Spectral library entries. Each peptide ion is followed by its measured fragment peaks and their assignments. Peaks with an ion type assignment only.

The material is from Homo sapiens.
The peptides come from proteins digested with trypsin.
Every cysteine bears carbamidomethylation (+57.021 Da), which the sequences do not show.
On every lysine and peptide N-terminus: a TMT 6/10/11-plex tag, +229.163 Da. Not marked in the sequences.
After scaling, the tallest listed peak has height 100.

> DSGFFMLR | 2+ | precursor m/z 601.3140
<pre>
104.053 : 47 = Imm-M
120.081 : 80 = Imm-F
158.092 : 34 = y1-NH3
175.119 : 100 = y1
230.170 : 79 = tag ion
271.177 : 19 = y2-NH3
345.196 : 15 = b1
419.236 : 11 = y3
489.249 : 12 = b3
608.324 : 19 = a4
636.321 : 76 = b4
755.396 : 40 = a5
783.389 : 90 = b5
857.435 : 84 = y7
914.423 : 46 = b6
</pre>
Est. probability: 98%

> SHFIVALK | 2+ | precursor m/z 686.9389
<pre>
110.071 : 20 = Imm-H
230.170 : 100 = tag ion
317.203 : 11 = b1
376.276 : 32 = y1
426.262 : 6 = a2
454.264 : 23 = b2
489.360 : 10 = y2
601.331 : 23 = b3
659.469 : 6 = y4
714.415 : 9 = b4
772.549 : 9 = y5
</pre>
Est. probability: 99%

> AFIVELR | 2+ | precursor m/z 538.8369
<pre>
120.081 : 8 = Imm-F
158.092 : 25 = y1-NH3
175.119 : 86 = y1
230.170 : 48 = tag ion
271.176 : 12 = y2-NH3
273.212 : 21 = a1
288.204 : 100 = y2
301.206 : 32 = b1
448.276 : 56 = b2
533.365 : 7 = a3
561.361 : 57 = b3
660.425 : 45 = b4
776.467 : 20 = y6
789.471 : 33 = b5
</pre>
Est. probability: 99%

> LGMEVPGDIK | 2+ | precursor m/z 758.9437
<pre>
230.170 : 82 = tag ion
270.107 : 7 = PGD internal
315.260 : 8 = a1
343.255 : 8 = b1
376.276 : 28 = y1
400.276 : 11 = b2
489.360 : 56 = y2
503.327 : 8 = a3
531.316 : 9 = b3
632.363 : 12 = a4
660.359 : 100 = b4
857.535 : 9 = y6
1028.527 : 10 = b8
1174.635 : 6 = y9
</pre>
Est. probability: 99%

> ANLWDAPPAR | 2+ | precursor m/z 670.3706
<pre>
141.102 : 4 = AP-CO internal
159.091 : 4 = Imm-W
169.098 : 12 = AP internal
175.119 : 29 = y1
230.170 : 44 = tag ion
273.211 : 11 = a1
301.209 : 14 = b1
326.182 : 6 = y3-NH3
415.250 : 22 = b2
423.235 : 30 = y4-NH3
440.262 : 21 = y4
494.268 : 3 = y5-NH3
500.339 : 6 = a3
511.299 : 100 = y5
528.337 : 21 = b3
714.417 : 5 = b4
812.417 : 4 = y7
829.437 : 62 = b5
900.474 : 19 = b6
1039.535 : 4 = y9
</pre>
Est. probability: 99%